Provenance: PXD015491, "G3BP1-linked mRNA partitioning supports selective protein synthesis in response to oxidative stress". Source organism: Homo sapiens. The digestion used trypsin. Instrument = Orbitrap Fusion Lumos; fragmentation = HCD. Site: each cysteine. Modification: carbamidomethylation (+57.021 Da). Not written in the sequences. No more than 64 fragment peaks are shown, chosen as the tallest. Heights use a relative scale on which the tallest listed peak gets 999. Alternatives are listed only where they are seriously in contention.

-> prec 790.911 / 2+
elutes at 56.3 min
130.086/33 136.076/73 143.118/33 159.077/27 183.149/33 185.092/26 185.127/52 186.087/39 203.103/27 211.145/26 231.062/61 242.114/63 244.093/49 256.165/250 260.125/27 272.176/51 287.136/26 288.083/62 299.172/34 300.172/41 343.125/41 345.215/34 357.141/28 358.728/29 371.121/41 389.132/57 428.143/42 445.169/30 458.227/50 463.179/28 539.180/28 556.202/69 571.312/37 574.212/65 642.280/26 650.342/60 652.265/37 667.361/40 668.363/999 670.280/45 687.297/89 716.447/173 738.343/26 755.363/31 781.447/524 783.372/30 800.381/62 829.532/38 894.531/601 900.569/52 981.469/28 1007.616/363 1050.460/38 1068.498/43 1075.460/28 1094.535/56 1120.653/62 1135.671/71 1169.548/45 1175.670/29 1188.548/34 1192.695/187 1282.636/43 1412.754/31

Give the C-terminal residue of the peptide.
Arginine, written R.

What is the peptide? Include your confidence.
DDGTGQLLLPLSDAR(+10.01)
Confidence: high

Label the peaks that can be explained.
- y6, 668.363
- y8, 894.531
- y7, 781.447
- y9, 1007.616
- y2, 256.165
- y11, 1192.695
- b7, 687.297
- y10, 1135.671
- b6-H2O, 556.202
- b6, 574.212
- b8, 800.381
- b3, 288.083
- b2, 231.062
- b4, 389.132
- y1, 185.127
- y4, 458.227
- b5-H2O, 428.143
- b4-H2O, 371.121
- int. GQ, 186.087
- y5, 571.312
- int. GQL, 299.172
- int. LP-CO, 183.149
- y11-NH3, 1175.670
- int. GT, 159.077
- int. TGQ, 287.136
- int. LP, 211.145

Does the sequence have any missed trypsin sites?
No missed cleavages.

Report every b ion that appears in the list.
b2, b3, b4, b6, b7 and b8.